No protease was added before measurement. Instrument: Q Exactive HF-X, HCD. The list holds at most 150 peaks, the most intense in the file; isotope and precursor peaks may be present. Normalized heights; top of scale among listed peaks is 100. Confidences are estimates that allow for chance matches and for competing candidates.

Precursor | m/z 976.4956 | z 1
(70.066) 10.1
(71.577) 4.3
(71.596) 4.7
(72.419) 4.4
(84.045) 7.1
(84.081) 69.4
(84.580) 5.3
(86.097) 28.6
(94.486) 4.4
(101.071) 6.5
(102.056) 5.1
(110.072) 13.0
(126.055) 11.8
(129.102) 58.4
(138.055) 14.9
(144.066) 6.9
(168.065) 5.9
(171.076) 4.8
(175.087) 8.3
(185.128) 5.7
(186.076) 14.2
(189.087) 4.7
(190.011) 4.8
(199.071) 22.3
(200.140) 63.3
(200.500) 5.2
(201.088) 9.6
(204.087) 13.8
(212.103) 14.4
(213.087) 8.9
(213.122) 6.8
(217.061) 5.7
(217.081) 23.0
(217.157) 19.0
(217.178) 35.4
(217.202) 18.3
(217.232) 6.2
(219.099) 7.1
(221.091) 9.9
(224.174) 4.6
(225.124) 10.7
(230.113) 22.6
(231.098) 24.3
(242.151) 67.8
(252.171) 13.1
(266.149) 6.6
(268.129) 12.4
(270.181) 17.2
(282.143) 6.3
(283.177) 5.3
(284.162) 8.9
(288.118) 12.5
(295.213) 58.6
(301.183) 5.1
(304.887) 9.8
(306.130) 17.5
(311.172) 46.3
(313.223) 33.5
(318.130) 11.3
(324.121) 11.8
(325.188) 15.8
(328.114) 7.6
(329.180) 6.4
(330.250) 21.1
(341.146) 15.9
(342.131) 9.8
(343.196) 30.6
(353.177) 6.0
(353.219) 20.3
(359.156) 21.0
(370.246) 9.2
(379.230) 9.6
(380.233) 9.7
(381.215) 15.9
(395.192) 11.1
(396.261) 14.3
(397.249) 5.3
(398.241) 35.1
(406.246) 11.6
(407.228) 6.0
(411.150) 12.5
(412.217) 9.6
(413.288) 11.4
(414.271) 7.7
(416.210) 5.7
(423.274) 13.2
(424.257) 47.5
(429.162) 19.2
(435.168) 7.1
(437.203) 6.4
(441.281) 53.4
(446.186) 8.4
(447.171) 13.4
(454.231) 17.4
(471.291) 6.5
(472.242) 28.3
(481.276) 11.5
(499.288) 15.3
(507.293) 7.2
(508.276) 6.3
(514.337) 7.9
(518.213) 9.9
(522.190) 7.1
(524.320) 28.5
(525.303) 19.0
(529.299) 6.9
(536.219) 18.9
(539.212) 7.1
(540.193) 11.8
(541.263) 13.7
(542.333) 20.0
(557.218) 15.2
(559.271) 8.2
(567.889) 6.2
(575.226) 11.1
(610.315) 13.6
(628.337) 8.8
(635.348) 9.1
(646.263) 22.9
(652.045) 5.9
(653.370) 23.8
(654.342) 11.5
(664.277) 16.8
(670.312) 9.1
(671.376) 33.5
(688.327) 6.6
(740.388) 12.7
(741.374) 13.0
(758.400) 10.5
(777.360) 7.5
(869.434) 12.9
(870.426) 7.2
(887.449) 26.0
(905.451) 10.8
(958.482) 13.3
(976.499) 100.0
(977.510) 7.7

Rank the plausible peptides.
AKLQTESEA (99%)

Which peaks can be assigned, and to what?
prec 976.499, immonium K-NH3 84.081, b2 200.140, b4 441.281, b4-NH3 424.257, b3 313.223, b6 671.376, internal LQT 343.196, immonium L/I 86.097, b5-H2O 524.320, internal LQTE 472.242, b8 887.449, b6-H2O 653.370, y6-H2O 646.263, internal QTE 359.156, b5 542.333, b5-NH3 525.303, y5 536.219, y3 306.130, y6 664.277, internal QTE-H2O 341.146, internal LQT-H2O 325.188, internal TESE 447.171, prec-H2O 958.482, b4-H2O 423.274, b7-NH3 741.374, b8-H2O 869.434, b7-H2O 740.388, y3-H2O 288.118, b6-NH3 654.342, a4 413.288, internal TES 318.130, y8 905.451, b7 758.400, y5-H2O 518.213, y2-H2O 201.088, internal KLQ 370.246, internal QTES 446.186, a5 514.337, prec isotope 977.510, y7 777.360, b8-NH3 870.426, y2 219.099, y4 435.168, immonium E-H2O 84.045, immonium Q 101.071, internal KLQT 471.291, immonium E 102.056

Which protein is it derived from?
Large ribosomal subunit protein uL18 (HERILL_LOCUS8673, A0A7R8URU5), residues 290 to 298.

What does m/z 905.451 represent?
The peak at m/z 905.451 is y8: the last 8 residues (KLQTESEA), charge 1+.